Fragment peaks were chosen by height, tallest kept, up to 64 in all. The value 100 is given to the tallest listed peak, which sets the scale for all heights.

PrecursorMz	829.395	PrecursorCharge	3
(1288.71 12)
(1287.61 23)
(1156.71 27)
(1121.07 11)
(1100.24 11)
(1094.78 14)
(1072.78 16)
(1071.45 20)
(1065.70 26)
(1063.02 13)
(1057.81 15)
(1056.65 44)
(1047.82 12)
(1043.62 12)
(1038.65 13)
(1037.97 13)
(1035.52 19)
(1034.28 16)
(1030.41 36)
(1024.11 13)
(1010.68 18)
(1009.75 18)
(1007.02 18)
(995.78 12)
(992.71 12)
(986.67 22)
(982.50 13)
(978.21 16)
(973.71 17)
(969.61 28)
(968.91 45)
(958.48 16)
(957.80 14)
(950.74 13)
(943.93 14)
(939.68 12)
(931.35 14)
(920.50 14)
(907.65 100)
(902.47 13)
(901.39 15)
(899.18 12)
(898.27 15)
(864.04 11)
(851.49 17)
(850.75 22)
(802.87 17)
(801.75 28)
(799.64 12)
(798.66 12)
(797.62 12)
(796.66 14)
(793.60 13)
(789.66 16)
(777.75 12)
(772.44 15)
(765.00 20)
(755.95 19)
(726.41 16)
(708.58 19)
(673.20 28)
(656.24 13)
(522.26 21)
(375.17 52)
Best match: DLQSAEKEEQEKLGDIC(triox)FSLR
Match confidence: good, 90%
Alternatives: nothing close
Mods: trioxidation on C17; Elemental formula: C103H168N28O41S; Calculated mass: 2485.1642 Da; Intensity explained: 43%; Backbone bonds with an ion: 11 of 20; Measured neutral mass: 2485.163 Da; Order taken from the database: D1-Q3, S4-A5, E6-E9, Q10-E11, G14-I16
Peaks accounted for:
  375.17 y3
  522.26 y4
  673.20 y5
  958.48 y8
  1071.45 y9
  986.67 y16^2+
  1065.70 y18^2+
  1030.41 b9
  1287.61 b11
  708.58 b12^2+
  765.00 b13^2+
  907.65 b16^2+
  1056.65 b18^2+
  1100.24 b19^2+
  1156.71 b20^2+
  755.95 b13-H2O^2+
  793.60 y13^2+ or b14^2+
  901.39 y7 or b8
  1288.71 b11 13C

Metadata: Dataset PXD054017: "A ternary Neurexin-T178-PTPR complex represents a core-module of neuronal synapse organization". The study's record names Mus musculus and Rattus norvegicus. Conditions of this sample: material: brain membrane fraction; treatment: affinity purification with anti-XKR6; method: Orbitrap Elite, CID top10. Digestion enzyme: trypsin. Method used for fragmentation: CID. Fragment tolerance: 0.5 m/z.